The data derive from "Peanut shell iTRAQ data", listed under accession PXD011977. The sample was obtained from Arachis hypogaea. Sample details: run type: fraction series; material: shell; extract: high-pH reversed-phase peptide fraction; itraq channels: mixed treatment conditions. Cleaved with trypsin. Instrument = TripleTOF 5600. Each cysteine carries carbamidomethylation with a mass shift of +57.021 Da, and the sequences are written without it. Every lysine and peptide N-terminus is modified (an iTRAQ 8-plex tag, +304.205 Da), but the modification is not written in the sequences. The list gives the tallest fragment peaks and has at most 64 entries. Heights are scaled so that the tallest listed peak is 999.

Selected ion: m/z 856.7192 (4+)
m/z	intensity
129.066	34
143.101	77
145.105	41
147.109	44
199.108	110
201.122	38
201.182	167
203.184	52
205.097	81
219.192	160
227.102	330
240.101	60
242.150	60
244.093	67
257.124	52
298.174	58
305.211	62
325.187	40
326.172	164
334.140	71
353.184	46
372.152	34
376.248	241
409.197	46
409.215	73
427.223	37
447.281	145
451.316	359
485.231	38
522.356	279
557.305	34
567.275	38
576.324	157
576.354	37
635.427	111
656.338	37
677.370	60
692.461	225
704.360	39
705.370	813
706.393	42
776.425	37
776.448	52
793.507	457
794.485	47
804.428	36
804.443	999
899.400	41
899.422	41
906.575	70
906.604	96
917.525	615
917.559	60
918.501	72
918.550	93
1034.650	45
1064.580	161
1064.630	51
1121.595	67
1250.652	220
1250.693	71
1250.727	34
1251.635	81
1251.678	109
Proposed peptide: AAEEVIFGEPEVTTGAAGDLQQITGLAK
Estimated probability: 0.99
Other candidates: none
Modifications: only the fixed ones | Elemental formula: C137[13C]14H247N37[15N]2O50 | Calculated monoisotopic mass: 3422.8394 Da | Precursor error: +2.4 ppm | Share of listed intensity explained: 76% | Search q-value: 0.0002 | Neutral mass: 3422.848 Da
Ion assignments: {"451.316": "y1", "522.356": "y2", "635.427": "y3", "692.461": "y4", "793.507": "y5", "906.604": "y6", "1034.650": "y7", "376.248": "b1", "447.281": "b2", "576.324": "b3", "705.370": "b4", "804.443": "b5", "917.525": "b6", "1064.580": "b7", "1121.595": "b8", "1250.652": "b9", "677.370": "a4", "776.448": "a5", "129.066": "internal-GA", "199.108": "internal-EP-CO", "201.122": "internal-VT", "205.097": "internal-FG", "227.102": "internal-EP", "242.150": "internal-LQ", "244.093": "internal-AGD", "257.124": "internal-QQ", "326.172": "internal-PEV", "334.140": "internal-FGE", "485.231": "internal-DLQQ", "305.211": "tag ion"}